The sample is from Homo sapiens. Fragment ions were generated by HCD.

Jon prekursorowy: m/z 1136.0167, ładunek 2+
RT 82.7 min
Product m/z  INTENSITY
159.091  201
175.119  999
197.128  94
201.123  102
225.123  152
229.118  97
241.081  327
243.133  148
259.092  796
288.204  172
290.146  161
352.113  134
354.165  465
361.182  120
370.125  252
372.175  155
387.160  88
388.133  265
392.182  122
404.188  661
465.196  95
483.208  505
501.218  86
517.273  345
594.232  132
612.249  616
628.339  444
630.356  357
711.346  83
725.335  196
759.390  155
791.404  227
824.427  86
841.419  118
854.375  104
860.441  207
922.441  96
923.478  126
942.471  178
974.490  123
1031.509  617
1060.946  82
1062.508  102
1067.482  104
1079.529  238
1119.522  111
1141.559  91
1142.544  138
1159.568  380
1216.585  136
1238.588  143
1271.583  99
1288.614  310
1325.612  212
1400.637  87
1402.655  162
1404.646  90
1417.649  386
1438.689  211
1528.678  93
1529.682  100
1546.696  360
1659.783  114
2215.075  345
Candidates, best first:
- [Gln->pyro-Glu]-QLEEELEEEQGNTELINDR - near certain, 99%
Mods: cyclisation to pyroglutamate on the N-terminus
Molecular formula: C93H147N25O41
Calculated monoisotopic mass: 2270.0186 Da
Backbone bonds with an ion: 16 of 18
Organism: Homo sapiens
Residues whose order the peaks leave open: Q1-L2, T13-E14
Interpreted peaks: 175.119 y1, 197.128 a2, 225.123 b2, 241.081 internal-EE-H2O, 243.133 internal-LE, 259.092 internal-EE, 290.146 y2, 354.165 b3, 370.125 internal-EEE-H2O, 372.175 internal-LEE, 387.160 y3-NH3, 388.133 internal-EEE, 404.188 y3, 465.196 b4-H2O, 483.208 b4, 501.218 internal-LEEE, 517.273 y4, 612.249 b5, 630.356 y5, 725.335 b6, 854.375 b7, 860.441 y7, 974.490 y8, 1031.509 y9, 1141.559 y10-H2O, 1142.544 y10-NH3, 1159.568 y10, 1271.583 y11-NH3, 1288.614 y11, 1400.637 y12-NH3, 1417.649 y12, 1528.678 y13-H2O, 1529.682 y13-H2O isotope, 1546.696 y13, 1659.783 y14